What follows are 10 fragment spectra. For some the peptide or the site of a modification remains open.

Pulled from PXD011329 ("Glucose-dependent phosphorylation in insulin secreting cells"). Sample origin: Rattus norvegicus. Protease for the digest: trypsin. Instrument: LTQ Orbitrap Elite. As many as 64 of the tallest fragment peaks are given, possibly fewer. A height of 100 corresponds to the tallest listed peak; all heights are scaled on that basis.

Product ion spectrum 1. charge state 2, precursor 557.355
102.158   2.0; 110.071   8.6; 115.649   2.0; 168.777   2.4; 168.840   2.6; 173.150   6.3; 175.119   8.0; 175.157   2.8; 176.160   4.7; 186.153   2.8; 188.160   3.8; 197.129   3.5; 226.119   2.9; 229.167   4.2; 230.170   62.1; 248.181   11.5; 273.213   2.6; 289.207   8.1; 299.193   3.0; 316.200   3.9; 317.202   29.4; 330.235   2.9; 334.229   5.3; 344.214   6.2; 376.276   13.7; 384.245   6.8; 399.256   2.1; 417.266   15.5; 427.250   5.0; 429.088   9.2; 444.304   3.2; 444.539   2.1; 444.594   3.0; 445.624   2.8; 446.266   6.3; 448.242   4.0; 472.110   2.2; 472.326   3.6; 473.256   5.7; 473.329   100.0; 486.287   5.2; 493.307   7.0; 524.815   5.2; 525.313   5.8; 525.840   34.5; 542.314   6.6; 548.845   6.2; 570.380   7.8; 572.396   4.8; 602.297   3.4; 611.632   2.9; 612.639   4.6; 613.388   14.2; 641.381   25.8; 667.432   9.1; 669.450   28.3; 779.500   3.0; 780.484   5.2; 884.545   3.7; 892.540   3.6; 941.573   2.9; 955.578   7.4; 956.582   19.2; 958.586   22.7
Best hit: unidentified
Measured neutral mass: 1112.695 Da

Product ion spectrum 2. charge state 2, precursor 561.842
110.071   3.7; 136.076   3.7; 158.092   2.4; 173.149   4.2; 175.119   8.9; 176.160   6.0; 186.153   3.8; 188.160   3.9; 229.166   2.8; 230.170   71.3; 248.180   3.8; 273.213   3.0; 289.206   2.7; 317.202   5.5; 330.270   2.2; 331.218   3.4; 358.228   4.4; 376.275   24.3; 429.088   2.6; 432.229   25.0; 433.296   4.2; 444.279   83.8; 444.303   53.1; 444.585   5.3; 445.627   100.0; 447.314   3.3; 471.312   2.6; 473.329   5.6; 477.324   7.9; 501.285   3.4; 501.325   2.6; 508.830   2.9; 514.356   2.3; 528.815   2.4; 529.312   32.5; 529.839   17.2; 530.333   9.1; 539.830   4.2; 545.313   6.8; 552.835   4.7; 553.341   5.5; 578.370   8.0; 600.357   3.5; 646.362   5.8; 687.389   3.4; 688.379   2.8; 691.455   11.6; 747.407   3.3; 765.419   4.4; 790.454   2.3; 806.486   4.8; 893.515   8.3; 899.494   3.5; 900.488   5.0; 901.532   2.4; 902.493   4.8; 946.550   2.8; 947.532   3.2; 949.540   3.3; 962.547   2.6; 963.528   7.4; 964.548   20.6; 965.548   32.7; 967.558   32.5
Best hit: no peptide assigned
Measured neutral mass: 1121.669 Da

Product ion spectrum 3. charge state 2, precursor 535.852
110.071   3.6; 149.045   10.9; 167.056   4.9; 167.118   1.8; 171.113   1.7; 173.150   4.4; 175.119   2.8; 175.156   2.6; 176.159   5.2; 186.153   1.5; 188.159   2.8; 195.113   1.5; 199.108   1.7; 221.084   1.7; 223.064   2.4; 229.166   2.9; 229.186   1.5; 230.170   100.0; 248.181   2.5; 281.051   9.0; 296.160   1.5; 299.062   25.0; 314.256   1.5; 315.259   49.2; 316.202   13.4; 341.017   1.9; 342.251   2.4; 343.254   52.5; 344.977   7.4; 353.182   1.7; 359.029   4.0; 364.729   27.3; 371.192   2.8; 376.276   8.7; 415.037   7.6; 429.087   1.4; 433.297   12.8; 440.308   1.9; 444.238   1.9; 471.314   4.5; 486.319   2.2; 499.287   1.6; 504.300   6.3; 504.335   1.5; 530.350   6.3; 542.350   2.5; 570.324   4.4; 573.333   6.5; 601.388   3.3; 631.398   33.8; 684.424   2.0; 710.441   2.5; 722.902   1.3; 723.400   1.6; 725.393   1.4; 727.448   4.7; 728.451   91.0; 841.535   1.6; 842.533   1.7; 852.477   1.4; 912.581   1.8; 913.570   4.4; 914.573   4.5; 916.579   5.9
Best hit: not identified
Measured neutral mass: 1069.689 Da

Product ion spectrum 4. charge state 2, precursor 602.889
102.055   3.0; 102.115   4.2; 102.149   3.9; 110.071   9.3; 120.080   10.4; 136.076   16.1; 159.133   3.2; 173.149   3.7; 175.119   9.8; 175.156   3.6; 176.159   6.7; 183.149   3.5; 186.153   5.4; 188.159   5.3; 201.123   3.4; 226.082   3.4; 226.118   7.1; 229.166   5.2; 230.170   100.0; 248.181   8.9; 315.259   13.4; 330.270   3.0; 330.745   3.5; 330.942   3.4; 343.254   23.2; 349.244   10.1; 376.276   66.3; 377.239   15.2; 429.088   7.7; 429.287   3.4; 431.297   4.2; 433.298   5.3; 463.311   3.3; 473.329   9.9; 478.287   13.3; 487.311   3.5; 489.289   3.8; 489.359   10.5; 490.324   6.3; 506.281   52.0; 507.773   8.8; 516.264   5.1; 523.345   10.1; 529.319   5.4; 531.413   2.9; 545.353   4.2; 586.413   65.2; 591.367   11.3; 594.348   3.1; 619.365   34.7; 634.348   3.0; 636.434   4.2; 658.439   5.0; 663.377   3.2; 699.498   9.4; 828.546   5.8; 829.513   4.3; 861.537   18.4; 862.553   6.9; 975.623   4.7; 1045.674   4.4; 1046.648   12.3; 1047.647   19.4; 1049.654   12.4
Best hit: unassigned
Measured neutral mass: 1203.763 Da

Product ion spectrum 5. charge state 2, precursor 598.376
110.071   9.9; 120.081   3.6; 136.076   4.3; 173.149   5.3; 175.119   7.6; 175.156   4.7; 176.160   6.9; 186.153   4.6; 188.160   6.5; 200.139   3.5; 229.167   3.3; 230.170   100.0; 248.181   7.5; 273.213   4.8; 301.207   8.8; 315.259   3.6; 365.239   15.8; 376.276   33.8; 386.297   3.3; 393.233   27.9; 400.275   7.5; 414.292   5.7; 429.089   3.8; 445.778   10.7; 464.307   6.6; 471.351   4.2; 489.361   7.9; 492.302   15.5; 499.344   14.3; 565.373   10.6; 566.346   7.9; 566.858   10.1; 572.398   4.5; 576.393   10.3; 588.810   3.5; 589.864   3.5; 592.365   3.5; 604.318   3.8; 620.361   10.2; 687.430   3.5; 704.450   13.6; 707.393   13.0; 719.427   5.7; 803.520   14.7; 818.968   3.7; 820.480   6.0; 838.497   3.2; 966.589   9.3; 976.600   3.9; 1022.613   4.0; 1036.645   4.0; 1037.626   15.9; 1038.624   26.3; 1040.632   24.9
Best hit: none found
Measured neutral mass: 1194.737 Da

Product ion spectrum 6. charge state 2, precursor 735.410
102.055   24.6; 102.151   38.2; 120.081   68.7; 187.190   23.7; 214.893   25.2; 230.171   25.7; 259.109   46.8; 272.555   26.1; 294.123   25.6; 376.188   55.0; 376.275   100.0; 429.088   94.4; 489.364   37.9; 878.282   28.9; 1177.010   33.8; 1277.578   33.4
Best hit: (+42.01)-SFVAYEELIK(+229.16) [60%]
Measured neutral mass: 1468.805 Da
Assigned peaks: 102.055 (a1); 120.081 (immonium F); 230.171 (cleaved tag); 259.109 (b2-H2O); 376.188 (b3); 376.275 (y1); 489.364 (y2)

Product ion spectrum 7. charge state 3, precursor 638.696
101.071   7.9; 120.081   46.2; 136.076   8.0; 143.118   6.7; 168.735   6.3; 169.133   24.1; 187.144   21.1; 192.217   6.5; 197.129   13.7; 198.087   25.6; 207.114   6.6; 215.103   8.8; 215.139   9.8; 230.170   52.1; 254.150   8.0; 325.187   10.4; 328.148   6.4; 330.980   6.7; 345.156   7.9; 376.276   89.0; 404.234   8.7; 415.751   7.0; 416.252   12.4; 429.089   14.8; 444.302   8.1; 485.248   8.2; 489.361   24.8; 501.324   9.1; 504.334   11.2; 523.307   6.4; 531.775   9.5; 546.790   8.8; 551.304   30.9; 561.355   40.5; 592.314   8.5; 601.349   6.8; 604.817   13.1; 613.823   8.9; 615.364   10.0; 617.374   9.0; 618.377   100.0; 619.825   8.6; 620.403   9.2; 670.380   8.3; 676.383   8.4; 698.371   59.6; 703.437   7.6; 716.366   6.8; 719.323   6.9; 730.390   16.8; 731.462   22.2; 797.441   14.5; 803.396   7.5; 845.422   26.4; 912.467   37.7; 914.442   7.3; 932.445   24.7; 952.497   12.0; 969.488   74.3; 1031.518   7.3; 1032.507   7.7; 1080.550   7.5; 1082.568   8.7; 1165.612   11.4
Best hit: unknown
Measured neutral mass: 1913.066 Da

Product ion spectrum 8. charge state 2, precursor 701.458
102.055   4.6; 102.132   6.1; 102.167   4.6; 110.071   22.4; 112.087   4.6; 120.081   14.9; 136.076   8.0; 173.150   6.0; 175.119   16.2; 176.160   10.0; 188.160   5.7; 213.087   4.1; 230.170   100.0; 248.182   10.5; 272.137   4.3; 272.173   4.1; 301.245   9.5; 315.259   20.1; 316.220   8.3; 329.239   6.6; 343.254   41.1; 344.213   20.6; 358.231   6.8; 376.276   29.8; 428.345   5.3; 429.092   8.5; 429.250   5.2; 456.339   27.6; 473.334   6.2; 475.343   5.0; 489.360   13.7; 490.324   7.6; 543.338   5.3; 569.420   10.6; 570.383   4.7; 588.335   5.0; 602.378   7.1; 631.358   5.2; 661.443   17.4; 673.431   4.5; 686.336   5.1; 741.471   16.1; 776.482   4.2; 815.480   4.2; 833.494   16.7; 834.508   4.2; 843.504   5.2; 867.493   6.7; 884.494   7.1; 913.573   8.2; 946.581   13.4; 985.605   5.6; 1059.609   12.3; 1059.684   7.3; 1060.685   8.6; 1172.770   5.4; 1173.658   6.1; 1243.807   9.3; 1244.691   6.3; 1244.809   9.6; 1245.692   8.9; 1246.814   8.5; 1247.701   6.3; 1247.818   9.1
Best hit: (+229.16)-ILLQSELK(+229.16) [40%]
Measured neutral mass: 1400.901 Da
Assigned peaks: 102.055 (immonium E); 230.170 (cleaved tag); 315.259 (a1); 343.254 (b1); 344.213 (y4-H2O^2+); 376.276 (y1); 428.345 (a2); 456.339 (b2); 489.360 (y2); 569.420 (b3); 815.480 (y5-H2O); 833.494 (y5); 946.581 (y6)

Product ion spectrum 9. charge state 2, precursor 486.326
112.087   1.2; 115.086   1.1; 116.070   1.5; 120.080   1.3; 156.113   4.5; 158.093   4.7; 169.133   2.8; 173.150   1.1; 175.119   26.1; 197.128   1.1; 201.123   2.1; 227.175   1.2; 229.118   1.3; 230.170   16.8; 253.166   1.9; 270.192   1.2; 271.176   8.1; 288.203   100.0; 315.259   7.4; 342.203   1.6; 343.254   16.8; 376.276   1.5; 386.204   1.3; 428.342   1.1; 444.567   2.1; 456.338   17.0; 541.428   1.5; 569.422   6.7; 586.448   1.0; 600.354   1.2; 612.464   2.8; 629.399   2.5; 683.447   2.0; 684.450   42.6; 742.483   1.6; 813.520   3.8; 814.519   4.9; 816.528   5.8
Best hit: unknown
Measured neutral mass: 970.637 Da

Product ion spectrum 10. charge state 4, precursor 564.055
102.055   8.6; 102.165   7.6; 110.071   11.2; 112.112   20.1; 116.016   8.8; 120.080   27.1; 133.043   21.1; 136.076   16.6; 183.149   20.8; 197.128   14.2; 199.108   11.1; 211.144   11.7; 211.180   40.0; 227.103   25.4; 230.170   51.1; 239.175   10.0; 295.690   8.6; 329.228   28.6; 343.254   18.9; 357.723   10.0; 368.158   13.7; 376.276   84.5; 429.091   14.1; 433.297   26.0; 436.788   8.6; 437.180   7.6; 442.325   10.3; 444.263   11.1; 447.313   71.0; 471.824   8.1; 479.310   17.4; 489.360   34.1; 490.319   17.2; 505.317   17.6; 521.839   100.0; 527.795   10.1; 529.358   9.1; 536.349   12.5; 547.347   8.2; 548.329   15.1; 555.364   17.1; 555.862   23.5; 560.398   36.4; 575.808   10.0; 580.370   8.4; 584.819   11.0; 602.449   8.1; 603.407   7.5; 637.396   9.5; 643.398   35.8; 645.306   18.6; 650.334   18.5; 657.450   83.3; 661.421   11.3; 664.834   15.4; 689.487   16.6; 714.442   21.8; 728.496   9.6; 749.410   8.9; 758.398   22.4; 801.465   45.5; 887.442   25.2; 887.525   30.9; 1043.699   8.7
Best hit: unidentified
Measured neutral mass: 2252.191 Da